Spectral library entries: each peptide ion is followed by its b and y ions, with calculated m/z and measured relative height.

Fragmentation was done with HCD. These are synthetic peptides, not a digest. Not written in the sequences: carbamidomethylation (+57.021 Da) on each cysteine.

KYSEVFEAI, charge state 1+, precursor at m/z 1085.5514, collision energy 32
292.166 265 b2
379.198 155 b3
508.240 506 b4
607.309 999 b5
754.377 434 b6
883.420 636 b7
954.457 762 b8

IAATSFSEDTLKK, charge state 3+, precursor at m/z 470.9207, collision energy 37
147.113 603 y1
185.128 744 b2
245.173 47 y4++
256.166 80 b3
275.208 640 y2
388.292 192 y3
484.258 168 y8++
489.340 368 y4
527.774 156 y9++
578.298 97 y10++
604.366 263 y5
733.409 305 y6
820.441 999 y7
967.509 410 y8
1054.542 412 y9
1155.589 130 y10

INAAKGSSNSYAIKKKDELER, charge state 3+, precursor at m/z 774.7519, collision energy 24
175.119 70 y1
228.134 130 b2
299.171 223 b3
370.208 155 b4
417.246 55 y3
459.256 59 y7++
498.303 72 b5
523.304 100 y8++
546.288 170 y4
555.325 22 b6
579.846 82 y9++
582.786 73 b12++
615.364 26 y10++
661.315 112 y5
767.423 225 b15++
789.410 186 y6
797.433 28 y13++
831.470 115 b16++
840.949 65 y14++
884.465 105 y15++
888.984 172 b17++
912.976 999 y16++
917.505 172 y7
953.505 39 b18++
977.024 419 y17++
1012.542 199 y18++
1045.600 81 y8
1048.061 182 y19++
1074.568 84 b20++
1105.082 27 y20++
1164.564 52 b12
1277.648 34 b13

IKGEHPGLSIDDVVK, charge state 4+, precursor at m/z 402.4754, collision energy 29
147.113 877 y1
173.128 173 y3++
242.186 136 b2
246.181 839 y2
345.250 326 y3
360.195 289 b7++
416.737 404 b8++
460.253 999 b9++
565.309 496 b5
574.309 40 b11++
575.304 916 y5
631.822 37 b12++
719.383 171 b7
832.468 79 b8
919.500 150 b9

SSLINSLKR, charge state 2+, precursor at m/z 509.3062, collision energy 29
175.071 132 b2
175.119 143 y1
288.155 297 b3
303.214 55 y2
309.190 40 y5++
365.732 221 y6++
401.239 54 b4
416.298 53 y3
422.274 425 y7++
465.790 221 y8++
503.330 220 y4
602.314 7 b6
617.373 999 y5
730.457 643 y6
843.541 213 y7
930.573 16 y8

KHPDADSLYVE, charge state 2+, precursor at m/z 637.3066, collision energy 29
148.060 415 y1
247.129 749 y2
266.161 139 b2
363.214 5 b3
376.172 29 b7++
410.192 69 y3
432.714 223 b8++
478.241 33 b4
514.246 513 b9++
523.276 8 y4
549.278 26 b5
563.780 215 b10++
610.308 7 y5
664.305 53 b6
751.337 96 b7
864.421 698 b8
1008.452 39 y9
1027.484 999 b9
1126.553 131 b10

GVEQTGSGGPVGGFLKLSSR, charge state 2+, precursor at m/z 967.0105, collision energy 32
157.097 215 b2
175.119 219 y1
349.183 708 y3
414.198 193 b4
462.267 543 y4
590.362 358 y5
703.446 226 y6
709.891 362 y15++
760.415 554 y16++
824.444 311 y17++
888.966 366 y18++
907.536 326 y8
964.557 966 y9
1160.679 646 y11
1217.700 539 y12
1274.722 655 y13
1361.754 532 y14
1418.775 999 y15
1519.823 641 y16

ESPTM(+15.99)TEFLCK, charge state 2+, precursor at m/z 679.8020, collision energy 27
147.113 46 y1
217.082 25 b2
307.143 118 y2
314.135 2 b3
415.182 3 b4
420.228 45 y3
472.714 8 y7++
523.238 23 y8++
562.218 4 b5
567.296 73 y4
571.765 999 y9++
615.281 50 y10++
663.265 3 b6
696.339 50 y5
792.308 3 b7
797.386 117 y6
939.376 2 b8
944.422 63 y7
1045.469 53 y8
1052.460 3 b9
1142.522 54 y9
1212.491 2 b10